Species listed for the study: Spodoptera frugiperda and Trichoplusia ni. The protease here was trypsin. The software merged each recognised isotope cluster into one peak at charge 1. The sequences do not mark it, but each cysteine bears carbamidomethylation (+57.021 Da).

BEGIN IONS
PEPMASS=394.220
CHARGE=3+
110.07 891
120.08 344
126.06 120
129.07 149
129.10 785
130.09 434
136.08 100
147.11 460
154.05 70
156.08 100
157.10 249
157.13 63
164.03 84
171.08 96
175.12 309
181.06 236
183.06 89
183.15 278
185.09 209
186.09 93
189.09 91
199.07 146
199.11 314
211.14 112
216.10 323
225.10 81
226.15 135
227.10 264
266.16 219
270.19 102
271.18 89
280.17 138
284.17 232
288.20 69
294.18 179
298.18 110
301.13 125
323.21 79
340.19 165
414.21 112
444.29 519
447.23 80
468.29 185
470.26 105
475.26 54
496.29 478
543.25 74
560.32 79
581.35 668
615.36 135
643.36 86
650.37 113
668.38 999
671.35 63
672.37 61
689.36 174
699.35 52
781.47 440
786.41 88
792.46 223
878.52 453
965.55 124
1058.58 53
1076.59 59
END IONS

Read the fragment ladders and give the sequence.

Neutral precursor mass: 1179.638 Da, from m/z 394.220 at charge 3+.

Here is the y series, read from the C-terminus and starting from water plus a proton (19.018):
y1 175.12: +156.10 = R
y2 288.20: +113.08 = L/I
y ion 444.29: +156.09 = a gap that may be R, or G + V (this step gives no order)
y ion 581.35: +137.06 = H
y ion 668.38: +87.03 = S
y ion 781.47: +113.09 = L/I
y ion 878.52: +97.05 = P
y ion 965.55: +87.03 = S
From the last y ion to the whole peptide (MH+): 215.10 = a gap that may be N + T, or Q + S (this step gives no order)

Putting the steps together: [215.10]SPLSH[156.09]LR. This is not a full sequence. L = Leu or Ile.

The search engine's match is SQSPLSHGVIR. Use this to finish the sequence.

SQ accounts for the 215.10 gap (calc. 215.091).
GV accounts for the 156.09 gap (calc. 156.090).
Peptide mass: 1179.636 Da (calculated).

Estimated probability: 0.99
Peak labels:
m/z 175.12: y1
m/z 288.20: y2
m/z 444.29: y4
m/z 581.35: y5
m/z 668.38: y6
m/z 781.47: y7
m/z 878.52: y8
m/z 965.55: y9
m/z 216.10: b2
m/z 270.19: y2-H2O
m/z 271.18: y2-NH3
m/z 650.37: y6-H2O
m/z 1076.59: y10-NH3
m/z 199.07: b2-NH3
m/z 280.17: int(SPL-H2O)
m/z 298.18: int(SPL)
m/z 110.07: Imm-H